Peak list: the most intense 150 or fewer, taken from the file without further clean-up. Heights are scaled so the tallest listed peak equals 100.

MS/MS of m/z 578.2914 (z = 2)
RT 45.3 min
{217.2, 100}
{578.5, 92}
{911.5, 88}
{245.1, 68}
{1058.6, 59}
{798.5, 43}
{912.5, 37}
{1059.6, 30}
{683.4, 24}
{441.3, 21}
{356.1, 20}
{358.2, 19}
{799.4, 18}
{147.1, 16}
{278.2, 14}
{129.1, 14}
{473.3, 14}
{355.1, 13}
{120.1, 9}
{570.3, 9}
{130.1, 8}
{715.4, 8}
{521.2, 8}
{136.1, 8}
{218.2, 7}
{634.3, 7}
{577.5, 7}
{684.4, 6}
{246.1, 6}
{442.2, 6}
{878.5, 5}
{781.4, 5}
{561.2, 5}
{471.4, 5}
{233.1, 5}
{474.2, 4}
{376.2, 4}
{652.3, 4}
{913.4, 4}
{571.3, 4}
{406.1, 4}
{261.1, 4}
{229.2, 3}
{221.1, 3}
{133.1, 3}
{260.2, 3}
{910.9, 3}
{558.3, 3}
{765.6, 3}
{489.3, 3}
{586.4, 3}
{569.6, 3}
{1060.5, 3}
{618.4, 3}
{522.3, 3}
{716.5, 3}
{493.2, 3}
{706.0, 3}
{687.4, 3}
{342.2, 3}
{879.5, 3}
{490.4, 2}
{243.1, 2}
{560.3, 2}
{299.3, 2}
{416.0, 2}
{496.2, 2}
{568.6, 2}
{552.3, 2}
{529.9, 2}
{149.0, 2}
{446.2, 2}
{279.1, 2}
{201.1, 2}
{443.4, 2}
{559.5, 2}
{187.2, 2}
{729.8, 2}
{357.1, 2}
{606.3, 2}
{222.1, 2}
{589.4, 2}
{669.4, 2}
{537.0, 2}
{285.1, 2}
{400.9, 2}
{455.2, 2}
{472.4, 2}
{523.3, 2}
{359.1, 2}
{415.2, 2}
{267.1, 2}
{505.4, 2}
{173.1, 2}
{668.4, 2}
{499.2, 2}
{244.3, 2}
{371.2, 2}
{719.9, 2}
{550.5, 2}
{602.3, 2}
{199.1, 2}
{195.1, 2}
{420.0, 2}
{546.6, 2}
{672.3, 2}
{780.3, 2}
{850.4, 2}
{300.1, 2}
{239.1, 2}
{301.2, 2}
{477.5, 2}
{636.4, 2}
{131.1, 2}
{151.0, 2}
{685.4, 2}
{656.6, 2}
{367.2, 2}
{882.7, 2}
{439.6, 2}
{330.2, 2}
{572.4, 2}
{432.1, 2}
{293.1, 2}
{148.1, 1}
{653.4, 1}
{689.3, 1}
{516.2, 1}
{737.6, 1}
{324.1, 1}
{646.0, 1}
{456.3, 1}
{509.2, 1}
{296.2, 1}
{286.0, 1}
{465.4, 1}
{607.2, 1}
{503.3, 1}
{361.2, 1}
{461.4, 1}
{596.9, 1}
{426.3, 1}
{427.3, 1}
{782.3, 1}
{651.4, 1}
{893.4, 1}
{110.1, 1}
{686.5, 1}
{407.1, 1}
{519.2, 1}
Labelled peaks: 147.1 (y1) | 278.2 (y2) | 441.3 (y3) | 570.3 (y4) | 683.4 (y5) | 798.5 (y6) | 911.5 (y7) | 1058.6 (y8) | 245.1 (b2) | 358.2 (b3) | 473.3 (b4) | 586.4 (b5) | 715.4 (b6) | 878.5 (b7) | 129.1 (y1-H2O) | 260.2 (y2-H2O) | 552.3 (y4-H2O) | 781.4 (y6-NH3) | 217.2 (a2) | 687.4 (a6) | 120.1 (imm(F)) | 136.1 (imm(Y)) | 359.1 (b3 13C) | 442.2 (y3 13C) | 474.2 (b4 13C) | 571.3 (y4 13C) | 684.4 (y5 13C) | 716.5 (b6 13C) | 782.3 (y6-NH3 13C) | 799.4 (y6 13C) | 879.5 (b7 13C) | 912.5 (y7 13C) | 1059.6 (y8 13C)
Suggested sequence: PFIDLEYMK (0.99)
Modifications: none
Monoisotopic mass: 1154.5682 Da
Mass error: +0.1 ppm
Explained intensity: 62%
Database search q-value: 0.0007
Source protein: Glyceraldehyde-3-phosphate dehydrogenase (Ccel_2275, B8I4V8)
Species: Ruminiclostridium cellulolyticum
Neutral mass: 1154.568 Da
Termini: one end was not made by the enzyme

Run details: Recorded for this sample: organism: Ruminiclostridium cellulolyticum + Desulfovibrio vulgaris + Methanospirillum hungatei + Methanosaeta concilii; strain: H10 + Hildenborough + JF-1 + GP6; material: cells (quad-culture cell pellet); medium: modified VM medium with 10 g/L cellulose. Enzyme used for proteolysis: trypsin. The measurements used LTQ Orbitrap Elite as the mass spectrometer and HCD for fragmentation. Low-resolution MS/MS; allow 0.5 m/z on fragment masses.